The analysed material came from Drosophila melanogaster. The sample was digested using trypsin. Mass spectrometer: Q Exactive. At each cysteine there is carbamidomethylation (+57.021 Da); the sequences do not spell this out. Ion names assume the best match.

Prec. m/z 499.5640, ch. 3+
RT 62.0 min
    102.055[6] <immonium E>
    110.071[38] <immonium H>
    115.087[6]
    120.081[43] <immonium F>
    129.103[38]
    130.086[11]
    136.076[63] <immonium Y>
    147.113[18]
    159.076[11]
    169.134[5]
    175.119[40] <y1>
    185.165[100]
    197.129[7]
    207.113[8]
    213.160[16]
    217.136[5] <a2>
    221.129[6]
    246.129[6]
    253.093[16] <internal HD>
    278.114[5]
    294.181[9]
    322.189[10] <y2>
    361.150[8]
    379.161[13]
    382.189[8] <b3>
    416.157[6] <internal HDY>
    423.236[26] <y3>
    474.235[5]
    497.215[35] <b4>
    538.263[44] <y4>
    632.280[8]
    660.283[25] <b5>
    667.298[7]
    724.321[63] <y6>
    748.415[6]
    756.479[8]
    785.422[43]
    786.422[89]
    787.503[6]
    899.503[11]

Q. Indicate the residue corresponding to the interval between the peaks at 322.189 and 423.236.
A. Gap 101.047: threonine (T), residue mass 101.048.

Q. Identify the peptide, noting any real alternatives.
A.
1. MLHDYIGEDTFR (confidence 99%)

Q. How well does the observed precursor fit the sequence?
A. The theoretical m/z is 499.5661, which gives an error of -4.3 ppm.